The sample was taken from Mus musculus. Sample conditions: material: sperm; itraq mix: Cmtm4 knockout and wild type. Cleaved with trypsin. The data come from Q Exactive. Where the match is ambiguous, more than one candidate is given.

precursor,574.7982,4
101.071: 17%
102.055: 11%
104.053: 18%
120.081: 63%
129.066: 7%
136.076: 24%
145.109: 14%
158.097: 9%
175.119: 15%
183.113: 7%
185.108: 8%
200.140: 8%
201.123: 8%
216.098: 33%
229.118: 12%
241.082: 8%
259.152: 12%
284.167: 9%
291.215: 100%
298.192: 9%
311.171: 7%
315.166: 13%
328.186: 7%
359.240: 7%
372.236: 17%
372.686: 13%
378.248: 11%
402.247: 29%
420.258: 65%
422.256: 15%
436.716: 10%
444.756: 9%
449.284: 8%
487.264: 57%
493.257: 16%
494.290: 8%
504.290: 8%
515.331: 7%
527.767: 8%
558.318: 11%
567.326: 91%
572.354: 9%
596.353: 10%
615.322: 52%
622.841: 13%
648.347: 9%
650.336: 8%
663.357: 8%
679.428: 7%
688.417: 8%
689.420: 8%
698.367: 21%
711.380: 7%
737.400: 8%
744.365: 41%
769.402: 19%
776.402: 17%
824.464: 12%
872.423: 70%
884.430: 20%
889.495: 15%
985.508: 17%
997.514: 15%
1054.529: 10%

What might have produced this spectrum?
[iTRAQ4plex]-NLDQEQLSQVLDAMFEK[iTRAQ4plex] - 99%

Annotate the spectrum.
291.215 (y1), 420.258 (y2), 567.326 (y3), 284.167 (y3(2+)), 698.367 (y4), 769.402 (y5), 884.430 (y6), 997.514 (y7), 259.152 (b1), 372.236 (b2), 487.264 (b3), 615.322 (b4), 744.365 (b5), 872.423 (b6), 985.508 (b7), 402.247 (y2-H2O), 1054.529 (b8-H2O), 183.113 (internal-LS-H2O), 201.123 (internal-LS), 216.098 (internal-SQ), 229.118 (internal-LD), 315.166 (internal-SQV), 328.186 (internal-VLD), 101.071 (immonium Q), 102.055 (immonium E), 104.053 (immonium M), 120.081 (immonium F), 145.109 (tag ion)